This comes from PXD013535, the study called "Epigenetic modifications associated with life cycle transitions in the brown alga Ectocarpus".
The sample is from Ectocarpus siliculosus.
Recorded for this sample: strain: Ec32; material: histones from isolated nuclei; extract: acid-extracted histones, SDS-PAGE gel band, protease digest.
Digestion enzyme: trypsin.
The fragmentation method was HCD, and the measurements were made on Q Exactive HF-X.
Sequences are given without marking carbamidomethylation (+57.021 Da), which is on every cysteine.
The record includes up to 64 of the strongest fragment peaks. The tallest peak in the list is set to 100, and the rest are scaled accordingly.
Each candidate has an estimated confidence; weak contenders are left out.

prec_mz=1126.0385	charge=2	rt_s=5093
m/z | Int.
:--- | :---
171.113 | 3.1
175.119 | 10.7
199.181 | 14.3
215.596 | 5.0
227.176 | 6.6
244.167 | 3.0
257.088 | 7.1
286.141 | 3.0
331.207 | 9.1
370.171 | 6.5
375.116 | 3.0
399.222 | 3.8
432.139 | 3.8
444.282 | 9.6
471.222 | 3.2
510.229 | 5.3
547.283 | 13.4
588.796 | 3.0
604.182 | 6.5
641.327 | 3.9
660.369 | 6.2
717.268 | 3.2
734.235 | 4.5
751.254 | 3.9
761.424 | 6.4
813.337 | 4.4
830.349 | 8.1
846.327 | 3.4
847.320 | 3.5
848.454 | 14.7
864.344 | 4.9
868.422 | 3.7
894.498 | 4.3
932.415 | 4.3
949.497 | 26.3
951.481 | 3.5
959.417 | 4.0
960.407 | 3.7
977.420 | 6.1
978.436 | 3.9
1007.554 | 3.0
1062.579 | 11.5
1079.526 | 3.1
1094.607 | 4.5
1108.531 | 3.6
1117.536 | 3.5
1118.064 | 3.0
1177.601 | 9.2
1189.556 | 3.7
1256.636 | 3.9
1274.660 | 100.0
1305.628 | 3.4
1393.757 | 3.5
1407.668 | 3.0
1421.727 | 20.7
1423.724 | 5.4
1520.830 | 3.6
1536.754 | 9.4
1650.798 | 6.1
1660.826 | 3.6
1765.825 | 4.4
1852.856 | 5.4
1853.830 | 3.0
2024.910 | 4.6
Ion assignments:
- internal IG, 171.11
- y1, 175.12
- a2, 199.18
- b2, 227.18
- internal IGD, 286.14
- y3, 331.21
- internal GDSD, 375.12
- b4, 399.22
- internal DSDN, 432.14
- y5, 547.28
- y6, 660.37
- b8, 830.35
- y8, 848.45
- y9, 949.50
- b9-H2O, 959.42
- b9, 977.42
- y10, 1062.58
- precursor-NH3(2+), 1117.54
- y11, 1177.60
- y12, 1274.66
- y13, 1421.73
- y14, 1536.75
- y15, 1650.80
- y16, 1765.83
- y17, 1852.86
- y19, 2024.91
ID: IIGDSDNDFPDITSTLSEGVR
Confidence: 99%
Close rivals: none found
Mods: none
Calculated monoisotopic mass: 2250.0652 Da
From protein: Uncharacterized protein (Esi_0198_0028, D8LHQ5)
Residues: 984-1004